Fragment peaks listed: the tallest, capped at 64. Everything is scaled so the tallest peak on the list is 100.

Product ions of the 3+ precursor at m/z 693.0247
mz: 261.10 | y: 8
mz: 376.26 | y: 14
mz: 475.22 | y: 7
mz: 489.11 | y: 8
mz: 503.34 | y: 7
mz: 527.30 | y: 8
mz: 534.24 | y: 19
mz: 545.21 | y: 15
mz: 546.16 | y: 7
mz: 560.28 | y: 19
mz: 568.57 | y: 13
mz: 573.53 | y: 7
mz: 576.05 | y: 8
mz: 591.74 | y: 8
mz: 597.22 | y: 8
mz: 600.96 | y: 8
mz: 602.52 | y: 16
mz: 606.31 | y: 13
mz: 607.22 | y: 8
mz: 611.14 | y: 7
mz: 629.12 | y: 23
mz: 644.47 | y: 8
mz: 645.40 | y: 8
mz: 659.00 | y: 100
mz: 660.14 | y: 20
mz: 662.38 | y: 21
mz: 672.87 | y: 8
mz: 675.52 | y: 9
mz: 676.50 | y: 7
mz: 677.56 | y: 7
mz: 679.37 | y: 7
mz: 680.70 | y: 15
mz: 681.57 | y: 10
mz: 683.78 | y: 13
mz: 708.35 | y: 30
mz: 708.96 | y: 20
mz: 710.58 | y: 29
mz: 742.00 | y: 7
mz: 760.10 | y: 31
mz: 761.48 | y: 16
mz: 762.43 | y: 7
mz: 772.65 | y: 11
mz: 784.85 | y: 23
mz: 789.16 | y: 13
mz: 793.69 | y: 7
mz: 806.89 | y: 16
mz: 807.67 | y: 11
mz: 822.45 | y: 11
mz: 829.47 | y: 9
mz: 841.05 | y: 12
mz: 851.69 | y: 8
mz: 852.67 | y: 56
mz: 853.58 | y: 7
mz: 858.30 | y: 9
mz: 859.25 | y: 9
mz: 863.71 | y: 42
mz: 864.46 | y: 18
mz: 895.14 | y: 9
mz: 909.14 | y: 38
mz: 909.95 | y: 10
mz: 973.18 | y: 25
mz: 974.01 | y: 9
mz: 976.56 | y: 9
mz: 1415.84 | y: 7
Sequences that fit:
1. [+229.1629]-GDLENAFLNLVQC[+57.0215]IQN	good, 90%
Molecular formula: C87[13C]4H146N23[15N]O29S | Calculated mass: 2076.0513 Da | Precursor mass error: +0.5 ppm | Protein: Annexin A2 (ANXA2, P07355) | Protein positions: 250-265 | Organism: Homo sapiens | Neutral mass: 2076.052 Da | Termini: one end was not made by the enzyme | Residues whose order the peaks leave open: G1-E4, N5-A6
Peaks accounted for:
mz: 261.10 | y: 8 | ann: y(2)
mz: 376.26 | y: 14 | ann: unknown
mz: 475.22 | y: 7 | ann: unknown
mz: 489.11 | y: 8 | ann: unknown
mz: 503.34 | y: 7 | ann: unknown
mz: 527.30 | y: 8 | ann: unknown
mz: 534.24 | y: 19 | ann: y(4)
mz: 545.21 | y: 15 | ann: b(8)++
mz: 546.16 | y: 7 | ann: unknown
mz: 560.28 | y: 19 | ann: unknown
mz: 568.57 | y: 13 | ann: unknown
mz: 573.53 | y: 7 | ann: unknown
mz: 576.05 | y: 8 | ann: unknown
mz: 591.74 | y: 8 | ann: unknown
mz: 597.22 | y: 8 | ann: unknown
mz: 600.96 | y: 8 | ann: unknown
mz: 602.52 | y: 16 | ann: b(9)++
mz: 606.31 | y: 13 | ann: unknown
mz: 607.22 | y: 8 | ann: unknown
mz: 611.14 | y: 7 | ann: unknown
mz: 629.12 | y: 23 | ann: unknown
mz: 644.47 | y: 8 | ann: b(4)
mz: 645.40 | y: 8 | ann: y(5)-NH3
mz: 659.00 | y: 100 | ann: b(10)++
mz: 660.14 | y: 20 | ann: unknown
mz: 662.38 | y: 21 | ann: y(5)
mz: 672.87 | y: 8 | ann: unknown
mz: 675.52 | y: 9 | ann: unknown
mz: 676.50 | y: 7 | ann: unknown
mz: 677.56 | y: 7 | ann: unknown
mz: 679.37 | y: 7 | ann: unknown
mz: 680.70 | y: 15 | ann: unknown
mz: 681.57 | y: 10 | ann: unknown
mz: 683.78 | y: 13 | ann: unknown
mz: 708.35 | y: 30 | ann: b(11)++
mz: 708.96 | y: 20 | ann: unknown
mz: 710.58 | y: 29 | ann: unknown
mz: 742.00 | y: 7 | ann: unknown
mz: 760.10 | y: 31 | ann: unknown
mz: 761.48 | y: 16 | ann: y(6)
mz: 762.43 | y: 7 | ann: y(6) iso1
mz: 772.65 | y: 11 | ann: b(12)++
mz: 784.85 | y: 23 | ann: unknown
mz: 789.16 | y: 13 | ann: unknown
mz: 793.69 | y: 7 | ann: unknown
mz: 806.89 | y: 16 | ann: unknown
mz: 807.67 | y: 11 | ann: unknown
mz: 822.45 | y: 11 | ann: unknown
mz: 829.47 | y: 9 | ann: b(6)
mz: 841.05 | y: 12 | ann: unknown
mz: 851.69 | y: 8 | ann: unknown
mz: 852.67 | y: 56 | ann: b(13)++
mz: 853.58 | y: 7 | ann: unknown
mz: 858.30 | y: 9 | ann: unknown
mz: 859.25 | y: 9 | ann: unknown
mz: 863.71 | y: 42 | ann: unknown
mz: 864.46 | y: 18 | ann: unknown
mz: 895.14 | y: 9 | ann: unknown
mz: 909.14 | y: 38 | ann: b(14)++
mz: 909.95 | y: 10 | ann: unknown
mz: 973.18 | y: 25 | ann: b(15)++
mz: 974.01 | y: 9 | ann: unknown
mz: 976.56 | y: 9 | ann: b(7)
mz: 1415.84 | y: 7 | ann: b(11)

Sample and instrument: In terms of species, the sample is from Homo sapiens. Enzymatic digestion was performed using trypsin. Setup: Orbitrap Fusion, CID. Fragments were measured at unit resolution, so match them within 0.5 m/z.